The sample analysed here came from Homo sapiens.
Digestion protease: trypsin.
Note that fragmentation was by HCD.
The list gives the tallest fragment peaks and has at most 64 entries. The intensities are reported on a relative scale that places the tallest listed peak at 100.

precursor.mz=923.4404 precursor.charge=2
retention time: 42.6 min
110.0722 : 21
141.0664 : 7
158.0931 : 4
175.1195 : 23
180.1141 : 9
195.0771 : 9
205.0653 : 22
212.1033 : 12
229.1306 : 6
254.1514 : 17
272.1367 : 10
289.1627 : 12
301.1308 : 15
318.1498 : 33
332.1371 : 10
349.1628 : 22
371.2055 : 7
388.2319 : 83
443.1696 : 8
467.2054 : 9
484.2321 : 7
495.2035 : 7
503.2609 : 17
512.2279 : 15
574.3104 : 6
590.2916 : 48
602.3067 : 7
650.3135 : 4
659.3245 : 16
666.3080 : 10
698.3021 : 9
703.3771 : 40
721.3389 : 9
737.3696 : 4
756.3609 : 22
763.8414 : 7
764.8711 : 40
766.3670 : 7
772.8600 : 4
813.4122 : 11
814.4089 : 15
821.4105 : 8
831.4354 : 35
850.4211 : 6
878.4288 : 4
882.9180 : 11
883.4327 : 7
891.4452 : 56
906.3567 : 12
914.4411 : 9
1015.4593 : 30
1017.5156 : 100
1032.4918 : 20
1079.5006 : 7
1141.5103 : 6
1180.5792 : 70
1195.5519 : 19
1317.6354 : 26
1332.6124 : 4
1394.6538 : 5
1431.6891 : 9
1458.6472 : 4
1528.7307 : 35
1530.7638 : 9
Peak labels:
imm(H): 110.0722
b2-64: 141.0664
y1-17: 158.0931
y1: 175.1195
b2: 205.0653
int PN: 212.1033
b3-64: 254.1514
y2-17: 272.1367
y2: 289.1627
int HY: 301.1308
b3: 318.1498
int PNH: 349.1628
y3-17: 371.2055
y3: 388.2319
y4: 503.2609
int PNHY: 512.2279
y5: 590.2916
b6-64: 602.3067
y10-18^2+: 650.3135
y10^2+: 659.3245
b6: 666.3080
y6: 703.3771
y12-17^2+: 756.3609
y12^2+: 764.8711
y7-17: 814.4089
y13^2+: 821.4105
y7: 831.4354
precursor-64^2+: 891.4452
precursor-18^2+: 914.4411
b8: 1015.4593
y8: 1017.5156
y9: 1180.5792
y10: 1317.6354
b12-64: 1394.6538
y11: 1431.6891
b12: 1458.6472
y12: 1528.7307
Sequences that fit:
  M(+15.99)GLPNHYWQLSDVNR [99%]
Precursor mass error: +1.9 ppm
Bond coverage: 13 of 14
From protein: Phosphatidylinositol-3-phosphate phosphatase MTMR7 (MTMR7, Q9Y216)
Residues: 139-153
Protein's organism: Homo sapiens